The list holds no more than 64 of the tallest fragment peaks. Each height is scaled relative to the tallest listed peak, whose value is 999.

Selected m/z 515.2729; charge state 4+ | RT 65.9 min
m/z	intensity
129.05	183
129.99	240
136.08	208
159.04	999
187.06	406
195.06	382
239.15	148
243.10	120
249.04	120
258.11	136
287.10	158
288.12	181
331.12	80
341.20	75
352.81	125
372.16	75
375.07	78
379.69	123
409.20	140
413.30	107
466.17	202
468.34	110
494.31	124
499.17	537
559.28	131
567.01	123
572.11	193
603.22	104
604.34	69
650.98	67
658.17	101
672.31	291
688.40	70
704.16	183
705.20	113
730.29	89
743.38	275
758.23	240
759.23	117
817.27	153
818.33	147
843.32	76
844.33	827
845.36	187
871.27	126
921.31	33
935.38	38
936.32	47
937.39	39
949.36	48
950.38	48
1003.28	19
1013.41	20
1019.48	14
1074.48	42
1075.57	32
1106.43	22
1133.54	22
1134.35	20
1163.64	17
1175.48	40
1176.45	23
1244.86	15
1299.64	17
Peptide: RHDYWLLSGIITHGYAR [0.99]
Mods: none
Molecular formula: C95H140N28O24
Error: +1.4 ppm
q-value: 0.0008
Neutral mass: 2057.062 Da
Order taken from the database: R1-Y4, G9-I10, G14-R17
Annotation: 129.05 a1, 136.08 immonium Y, 159.04 immonium W, 352.81 y6++ or y10-H2O+++, 379.69 b5++, 466.17 y4, 494.31 y9++, 572.11 b4, 603.22 y5, 650.98 y12++, 704.16 y6, 758.23 b5, 759.23 b5 M+1, 817.27 y7, 843.32 a6, 871.27 b6, 1074.48 y10, 1075.57 y10 M+1

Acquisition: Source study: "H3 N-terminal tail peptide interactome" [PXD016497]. The sample was sourced from Xenopus laevis. Streptavidin beads carrying biotinylated H3.3 tail peptides incubated with interphase or mitotic egg extracts, washed, on-bead trypsin/LysC digestion, C18 StageTip desalting; RSLCnano nanoLC coupled to an Orbitrap Fusion Tribrid; Sequest HF search (Proteome Discoverer). Sample conditions: material: egg extract; extract: biotinylated H3.3 N-terminal tail peptide pull-down, streptavidin beads. Protein cleavage by trypsin. For these spectra the fragmentation method was HCD. Expect fragment mass errors of up to 0.5 m/z.